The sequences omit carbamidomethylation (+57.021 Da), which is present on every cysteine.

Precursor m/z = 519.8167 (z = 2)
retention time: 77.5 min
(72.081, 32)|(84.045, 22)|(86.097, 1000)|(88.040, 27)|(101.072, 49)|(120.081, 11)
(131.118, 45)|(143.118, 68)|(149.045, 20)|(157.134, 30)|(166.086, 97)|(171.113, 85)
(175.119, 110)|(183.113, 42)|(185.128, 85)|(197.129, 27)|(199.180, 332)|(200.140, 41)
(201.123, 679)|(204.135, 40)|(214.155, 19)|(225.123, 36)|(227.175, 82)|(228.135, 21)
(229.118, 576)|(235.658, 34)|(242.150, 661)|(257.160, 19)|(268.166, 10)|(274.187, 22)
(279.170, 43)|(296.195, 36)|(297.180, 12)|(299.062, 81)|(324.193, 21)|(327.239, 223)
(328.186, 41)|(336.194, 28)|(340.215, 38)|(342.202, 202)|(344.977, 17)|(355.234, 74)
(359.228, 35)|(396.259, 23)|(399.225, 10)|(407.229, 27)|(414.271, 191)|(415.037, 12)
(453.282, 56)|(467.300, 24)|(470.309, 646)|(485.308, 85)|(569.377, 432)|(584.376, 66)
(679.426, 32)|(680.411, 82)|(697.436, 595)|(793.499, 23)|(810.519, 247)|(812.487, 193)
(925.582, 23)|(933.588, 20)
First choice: DLLQVPVVR [near certain]
Monoisotopic mass: 1037.6233 Da | Backbone bonds with an ion: 6 of 8 | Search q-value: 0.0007 | Precursor neutral mass: 1037.619 Da | Order taken from the database: D1-L2, P6-V7
Identified fragments:
* 175.12 = y1 +R
* 274.19 = y2 +V
* 470.31 = y4 +PV
* 235.66 = y4(2+)
* 569.38 = y5 +V
* 697.44 = y6 +Q
* 810.52 = y7 +L
* 229.12 = b2 +DL
* 342.20 = b3 +L
* 257.16 = y2-NH3
* 453.28 = y4-NH3
* 680.41 = y6-NH3
* 793.50 = y7-NH3
* 324.19 = b3-H2O
* 88.04 = a1
* 201.12 = a2
* 197.13 = internal VP
* 200.14 = internal QV-CO
* 214.16 = internal LQ-CO
* 228.14 = internal QV
* 242.15 = internal LQ
* 296.20 = internal VPV
* 355.23 = internal LLQ
* 72.08 = immonium V
* 84.05 = immonium Q-NH3
* 86.10 = immonium L/I
* 101.07 = immonium Q
Probable second peptide in the scan: LIDLVAPIGK, charge 2, m/z 519.83; its peaks: y2 204.14, b2 227.18, y4 414.27, y5 485.31, y6 584.38, y8 812.49

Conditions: The biological source of the sample is Methylocystis hydrogenophila. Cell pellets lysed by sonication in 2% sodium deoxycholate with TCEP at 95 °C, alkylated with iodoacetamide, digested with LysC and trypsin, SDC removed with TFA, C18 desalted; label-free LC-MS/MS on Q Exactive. Recorded for this sample: strain: SC2; material: cells. The protease used was trypsin. Data acquired on Q Exactive.